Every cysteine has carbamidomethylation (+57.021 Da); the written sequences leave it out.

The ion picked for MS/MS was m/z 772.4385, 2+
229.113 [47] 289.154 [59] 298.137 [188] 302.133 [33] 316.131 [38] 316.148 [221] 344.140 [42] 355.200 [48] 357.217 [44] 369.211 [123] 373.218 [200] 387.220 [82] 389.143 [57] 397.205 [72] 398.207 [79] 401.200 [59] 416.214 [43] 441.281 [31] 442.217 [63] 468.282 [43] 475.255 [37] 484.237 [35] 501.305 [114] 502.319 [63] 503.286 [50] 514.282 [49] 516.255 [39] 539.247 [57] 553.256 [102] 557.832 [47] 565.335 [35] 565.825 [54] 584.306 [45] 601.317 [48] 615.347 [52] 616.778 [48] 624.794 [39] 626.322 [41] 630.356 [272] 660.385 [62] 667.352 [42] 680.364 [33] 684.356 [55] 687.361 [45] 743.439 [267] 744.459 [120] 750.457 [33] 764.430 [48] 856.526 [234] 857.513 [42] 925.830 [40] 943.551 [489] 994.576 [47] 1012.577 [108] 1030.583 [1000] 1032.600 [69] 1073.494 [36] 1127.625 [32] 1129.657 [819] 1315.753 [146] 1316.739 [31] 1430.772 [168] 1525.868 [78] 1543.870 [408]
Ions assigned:
  298.137 b3-H2O
  302.133 int. DSV
  316.148 b3
  373.218 y3
  387.220 int. VSSL
  397.205 b4-H2O
  401.200 int. DSVV
  468.282 int. LEKP
  501.305 y4
  514.282 b5
  565.335 y10++
  601.317 b6
  630.356 y5
  743.439 y6
  856.526 y7
  943.551 y8
  1012.577 y9-H2O
  1030.583 y9
  1129.657 y10
  1315.753 y12
  1430.772 y13
  1543.870 precursor
Shortlist: {"LDSVVSSLLEKPTR": "99%"}
Elemental formula: C67H118N18O23 | Monoisotopic mass: 1542.8617 Da | Mass error: +0.5 ppm | Intensity explained: 70% | Backbone bonds with an ion: 11 of 13 | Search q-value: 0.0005 | From protein: Lysosomal alpha-mannosidase (Man2b1, O09159) | Species: Mus musculus | Observed mass: 1542.862 Da | Order not fixed by the main ion series: P12-R14

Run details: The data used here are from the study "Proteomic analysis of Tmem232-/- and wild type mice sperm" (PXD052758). Source organism: Mus musculus. Sperm lysed in 8 M urea with protease inhibitors, sonicated, BCA-quantified, trypsin-digested, TMT-labelled; UPLC coupled to timsTOF Pro; MaxQuant search against UniProt mouse. Experimental condition: material: sperm from caudal epididymis; time: 8 weeks old; multiplexed genotypes: Tmem232 knockout and wild type. Peptides were produced with trypsin as the protease. The mass spectrometer used for acquisition was timsTOF Pro. Multiply charged fragments may be listed at their singly charged m/z, since the data were charge-deconvoluted.